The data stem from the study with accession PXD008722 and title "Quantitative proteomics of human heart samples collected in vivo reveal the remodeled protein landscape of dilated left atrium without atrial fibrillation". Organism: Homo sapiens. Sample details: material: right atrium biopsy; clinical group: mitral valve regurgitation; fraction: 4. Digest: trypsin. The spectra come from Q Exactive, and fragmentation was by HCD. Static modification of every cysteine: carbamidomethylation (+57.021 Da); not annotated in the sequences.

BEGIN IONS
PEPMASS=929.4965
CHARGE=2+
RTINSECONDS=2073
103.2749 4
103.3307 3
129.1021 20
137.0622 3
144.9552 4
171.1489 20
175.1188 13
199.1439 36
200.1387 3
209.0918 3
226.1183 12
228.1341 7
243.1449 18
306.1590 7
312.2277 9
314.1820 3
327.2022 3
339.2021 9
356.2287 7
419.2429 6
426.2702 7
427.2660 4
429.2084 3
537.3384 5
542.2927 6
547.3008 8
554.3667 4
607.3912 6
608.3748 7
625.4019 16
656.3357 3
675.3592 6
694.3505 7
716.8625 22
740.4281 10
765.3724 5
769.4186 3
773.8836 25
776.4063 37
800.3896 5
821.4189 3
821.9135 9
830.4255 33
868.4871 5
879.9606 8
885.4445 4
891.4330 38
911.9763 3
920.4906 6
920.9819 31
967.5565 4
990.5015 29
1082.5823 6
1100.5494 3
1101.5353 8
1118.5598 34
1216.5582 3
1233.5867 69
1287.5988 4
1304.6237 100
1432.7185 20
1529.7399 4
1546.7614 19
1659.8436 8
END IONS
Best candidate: VVLNKADQVDTQQLMR
Confidence: 0.99
Alternative assignments: nothing close
Modifications: none
Monoisotopic mass: 1856.9778 Da
Mass error: +0.3 ppm
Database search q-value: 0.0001
Source protein: EH domain-containing protein 4 (EHD4, Q9H223)
Species: Homo sapiens
Residues the ladder does not order: none
Peak labels: y(11) (1304.62), y(10) (1233.59), y(7) (891.43), y(6) (776.41), b(2) (199.14), y(9) (1118.56), y(14)²⁺ (830.43), precursor-NH3²⁺ (920.98), y(8) (990.50), y(13)²⁺ (773.88), y(12)²⁺ (716.86), a(2) (171.15), y(12) (1432.72), y(13) (1546.76), internal NK (243.14), b(6) (625.40), y(1) (175.12), b(7) (740.43), y(14)-NH3²⁺ (821.91), b(3) (312.23), y(14) (1659.84), y(4) (547.30), y(15)²⁺ (879.96), y(9)-NH3 (1101.54), b(4) (426.27), internal LN (228.13), internal LNK (356.23), y(2) (306.16), b(6)-NH3 (608.37), y(5) (675.36), b(10) (1082.58), precursor-H2O²⁺ (920.49), b(6)-H2O (607.39), y(3) (419.24), b(8) (868.49), b(5)-NH3 (537.34), y(13)-NH3²⁺ (765.37), b(5) (554.37), internal LNKA (427.27), y(13)-NH3 (1529.74), b(9) (967.56), y(11)-NH3 (1287.60), internal VLN (327.20), y(10)-NH3 (1216.56), y(14)-H2O²⁺ (821.42), internal NKAD (429.21), internal KA (200.14), y(9)-H2O (1100.55), internal NKA (314.18)